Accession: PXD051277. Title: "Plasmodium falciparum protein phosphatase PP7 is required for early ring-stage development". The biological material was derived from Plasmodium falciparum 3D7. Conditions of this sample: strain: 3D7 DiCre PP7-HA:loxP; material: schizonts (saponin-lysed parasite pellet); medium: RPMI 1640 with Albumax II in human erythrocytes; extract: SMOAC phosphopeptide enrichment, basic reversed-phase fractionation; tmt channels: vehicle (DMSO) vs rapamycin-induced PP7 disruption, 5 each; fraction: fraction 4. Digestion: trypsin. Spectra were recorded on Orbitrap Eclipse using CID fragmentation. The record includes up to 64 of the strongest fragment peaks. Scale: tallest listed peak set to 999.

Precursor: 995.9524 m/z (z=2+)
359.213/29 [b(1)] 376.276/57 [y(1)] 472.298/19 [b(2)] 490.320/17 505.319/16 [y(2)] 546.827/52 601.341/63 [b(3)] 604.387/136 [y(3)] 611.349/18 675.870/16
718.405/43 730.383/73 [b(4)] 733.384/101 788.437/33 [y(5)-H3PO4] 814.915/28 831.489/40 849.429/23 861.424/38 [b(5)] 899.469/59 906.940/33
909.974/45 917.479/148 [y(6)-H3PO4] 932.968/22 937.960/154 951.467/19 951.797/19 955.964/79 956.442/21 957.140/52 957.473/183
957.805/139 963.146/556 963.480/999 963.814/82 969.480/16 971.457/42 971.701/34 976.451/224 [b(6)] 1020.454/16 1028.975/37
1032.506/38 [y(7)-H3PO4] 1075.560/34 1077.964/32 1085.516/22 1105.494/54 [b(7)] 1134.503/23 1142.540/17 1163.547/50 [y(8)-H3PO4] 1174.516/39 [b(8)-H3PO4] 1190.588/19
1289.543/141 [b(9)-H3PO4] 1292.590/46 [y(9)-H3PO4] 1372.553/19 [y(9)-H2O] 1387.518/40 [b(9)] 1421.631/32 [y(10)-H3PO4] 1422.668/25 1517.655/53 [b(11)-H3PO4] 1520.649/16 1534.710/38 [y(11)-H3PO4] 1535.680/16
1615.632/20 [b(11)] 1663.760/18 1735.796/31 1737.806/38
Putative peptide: [TMT6plex]-ELEEMDES[Phospho]DVEK[TMT6plex]
Assignment confidence: 99%
Elemental formula: C74[13C]8H134N15[15N]2O35PS; Monoisotopic mass: 1989.8896 Da; Precursor error: +0.3 ppm; Cleavages seen: 10 of 11; Protein: Mature parasite-infected erythrocyte surface antigen (PF3D7_0500800, Q8I492); Location: 170-181; Organism: Plasmodium falciparum; Measured neutral mass: 1989.890 Da